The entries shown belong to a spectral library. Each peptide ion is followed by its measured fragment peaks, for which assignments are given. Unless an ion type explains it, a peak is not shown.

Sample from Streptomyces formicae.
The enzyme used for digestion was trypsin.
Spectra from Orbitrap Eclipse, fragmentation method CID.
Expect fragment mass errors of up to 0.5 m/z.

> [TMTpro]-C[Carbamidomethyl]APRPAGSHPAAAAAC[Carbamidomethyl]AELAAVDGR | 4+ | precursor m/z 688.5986
m=232.13 i=6 [y2],
m=347.15 i=7 [y3],
m=446.18 i=14 [y4],
m=493.65 i=23 [b12 3+],
m=517.19 i=99 [y5 or b13 3+],
m=531.28 i=8 [y10 2+],
m=540.88 i=100 [b14 3+],
m=564.52 i=88 [b15 3+],
m=588.35 i=34 [y6],
m=589.33 i=11 [y6 isotope],
m=617.79 i=52 [b16 3+],
m=619.79 i=32 [b9 2+],
m=641.71 i=23 [b17 3+],
m=701.36 i=18 [y7],
m=702.33 i=5 [y7 isotope],
m=722.03 i=36 [b19 3+],
m=746.08 i=38 [b20 3+],
m=757.38 i=8 [y16 2+],
m=769.59 i=40 [b21 3+],
m=774.92 i=5 [b13 2+],
m=802.75 i=21 [b22 3+],
m=810.41 i=6 [b14 2+],
m=830.47 i=18 [y8],
m=831.50 i=7 [y8 isotope],
m=841.02 i=17 [b23 3+],
m=845.97 i=13 [b15 2+],
m=901.52 i=18 [y9],
m=902.48 i=7 [y9 isotope],
m=1061.55 i=21 [y10],
m=1062.47 i=14 [y10 isotope],
m=1132.54 i=21 [y11],
m=1133.57 i=8 [y11 isotope],
m=1203.60 i=5 [y12],
m=1204.58 i=4 [y12 isotope],
m=1274.60 i=4 [y13]
How sure: almost certain

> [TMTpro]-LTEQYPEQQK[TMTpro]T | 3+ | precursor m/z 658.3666
m=508.78 i=14 [y6-H2O 2+],
m=517.83 i=100 [y6 2+],
m=552.39 i=29 [y2],
m=553.37 i=4 [y2 isotope],
m=590.36 i=3 [y7-H2O 2+],
m=599.32 i=11 [y7 2+],
m=680.44 i=13 [y3],
m=681.38 i=3 [y3 isotope],
m=711.58 i=29 [b9 2+],
m=776.50 i=26 [b4],
m=777.35 i=3 [b4 isotope],
m=808.56 i=4 [y4],
m=939.54 i=92 [b5],
m=940.50 i=29 [b5 isotope],
m=1034.63 i=13 [y6],
m=1035.65 i=5 [y6 isotope],
m=1165.61 i=6 [b7],
m=1166.61 i=3 [b7 isotope],
m=1293.69 i=2 [b8]
How sure: almost certain

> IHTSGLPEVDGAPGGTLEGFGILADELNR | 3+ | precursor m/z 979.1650
m=531.31 i=15 [y4],
m=609.34 i=19 [b6],
m=646.31 i=42 [y5],
m=717.34 i=72 [y6],
m=718.37 i=38 [y6 isotope],
m=830.50 i=82 [y7],
m=866.44 i=13 [b18 2+],
m=880.42 i=100 [y17 2+],
m=916.52 i=12 [b9-H2O],
m=934.50 i=28 [b9],
m=943.51 i=17 [y8],
m=997.47 i=20 [b21 2+],
m=1000.57 i=52 [y9],
m=1001.63 i=60 [y20 2+],
m=1049.53 i=16 [b10],
m=1050.55 i=13 [b10 isotope],
m=1051.51 i=14 [y21 2+],
m=1054.02 i=55 [b22 2+],
m=1110.53 i=47 [b23 2+],
m=1177.60 i=60 [b12],
m=1204.70 i=40 [y11],
m=1333.72 i=16 [y12]
How sure: almost certain